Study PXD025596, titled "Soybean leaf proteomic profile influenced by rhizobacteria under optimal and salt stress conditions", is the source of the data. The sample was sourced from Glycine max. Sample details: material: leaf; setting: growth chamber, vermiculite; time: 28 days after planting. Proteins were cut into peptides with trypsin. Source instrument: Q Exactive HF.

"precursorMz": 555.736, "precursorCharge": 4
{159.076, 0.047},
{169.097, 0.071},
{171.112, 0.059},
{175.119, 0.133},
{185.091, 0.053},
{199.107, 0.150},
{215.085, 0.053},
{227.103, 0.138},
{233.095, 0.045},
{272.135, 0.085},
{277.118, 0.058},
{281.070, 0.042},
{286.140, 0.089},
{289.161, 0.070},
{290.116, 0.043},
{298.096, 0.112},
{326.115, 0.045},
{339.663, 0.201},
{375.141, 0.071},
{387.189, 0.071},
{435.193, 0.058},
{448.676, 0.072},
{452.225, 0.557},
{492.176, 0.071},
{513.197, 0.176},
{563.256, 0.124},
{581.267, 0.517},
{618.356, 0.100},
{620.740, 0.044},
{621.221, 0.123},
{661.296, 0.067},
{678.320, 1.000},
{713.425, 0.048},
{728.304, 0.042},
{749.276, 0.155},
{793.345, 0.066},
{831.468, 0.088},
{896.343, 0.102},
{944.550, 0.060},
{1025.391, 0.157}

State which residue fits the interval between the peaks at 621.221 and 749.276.
Spacing 128.055 -> glutamine (Q), residue mass 128.059.

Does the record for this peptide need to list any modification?
Yes, the following: carbamidomethylation on C1.

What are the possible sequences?
C(cam)HGHEQFEMTGLDPEYNR [99%]

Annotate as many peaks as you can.
159.076 internal-TG
171.112 internal-GL
175.119 y1
199.107 internal-PE-CO
215.085 internal-MT-H2O
227.103 internal-PE
233.095 internal-MT
272.135 y2-NH3
277.118 internal-FE
286.140 internal-GLD
289.161 y2
290.116 internal-MTG
298.096 b2
339.663 y5++
375.141 b6++
387.189 internal-TGLD
435.193 y3-NH3
448.676 b7++
452.225 y3
492.176 b4
513.197 b8++
563.256 y4-H2O
581.267 y4
621.221 b5
661.296 y5-NH3
678.320 y5
749.276 b6
793.345 y6
896.343 b7
1025.391 b8